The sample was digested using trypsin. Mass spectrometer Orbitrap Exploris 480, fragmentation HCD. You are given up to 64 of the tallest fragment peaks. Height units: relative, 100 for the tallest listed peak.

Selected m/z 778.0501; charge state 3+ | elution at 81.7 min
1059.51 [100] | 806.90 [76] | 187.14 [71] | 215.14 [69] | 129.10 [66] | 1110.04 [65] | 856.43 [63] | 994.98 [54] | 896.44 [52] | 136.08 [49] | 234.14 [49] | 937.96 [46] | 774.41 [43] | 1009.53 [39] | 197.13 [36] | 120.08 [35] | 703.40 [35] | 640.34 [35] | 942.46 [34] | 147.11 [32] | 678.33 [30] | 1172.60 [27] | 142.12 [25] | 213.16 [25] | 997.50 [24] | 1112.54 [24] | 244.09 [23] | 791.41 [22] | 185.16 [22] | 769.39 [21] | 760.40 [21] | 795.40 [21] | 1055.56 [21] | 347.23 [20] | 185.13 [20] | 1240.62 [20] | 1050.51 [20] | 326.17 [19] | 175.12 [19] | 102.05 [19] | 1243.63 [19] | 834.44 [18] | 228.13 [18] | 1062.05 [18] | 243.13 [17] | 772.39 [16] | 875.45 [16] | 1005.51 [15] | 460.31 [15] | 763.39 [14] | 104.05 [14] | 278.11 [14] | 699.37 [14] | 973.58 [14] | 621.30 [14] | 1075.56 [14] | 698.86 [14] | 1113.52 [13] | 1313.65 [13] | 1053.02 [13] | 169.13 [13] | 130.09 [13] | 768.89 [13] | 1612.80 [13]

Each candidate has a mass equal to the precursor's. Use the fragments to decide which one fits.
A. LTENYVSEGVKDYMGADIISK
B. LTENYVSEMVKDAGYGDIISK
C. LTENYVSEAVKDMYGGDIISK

The peptide is LTENYVSEGVKDYMGADIISK (A). Count the b and y ions that match: 20 for A, 15 for B and 15 for C.

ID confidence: confident
Annotated peaks:
ion	m/z
y19^2	1059.51
y15^2	806.90
a2	187.14
b2	215.14
y1-H2O	129.10
y20^2	1110.04
y16^2	856.43
y18^2	994.98
Y immonium	136.08
y2	234.14
y17^2	937.96
b2-H2O	197.13
y7	703.40
y1	147.11
y9	997.50
y10	1112.54
internal EN	244.09
y3	347.23
y11	1240.62
y19-H2O^2	1050.51
b3-H2O	326.17
E immonium	102.05
y8	834.44
y4	460.31
y14^2	763.39
M immonium	104.05
internal NY	278.11
y13^2 iso1	699.37
b5	621.30
y13^2	698.86
y1-NH3	130.09
y15	1612.80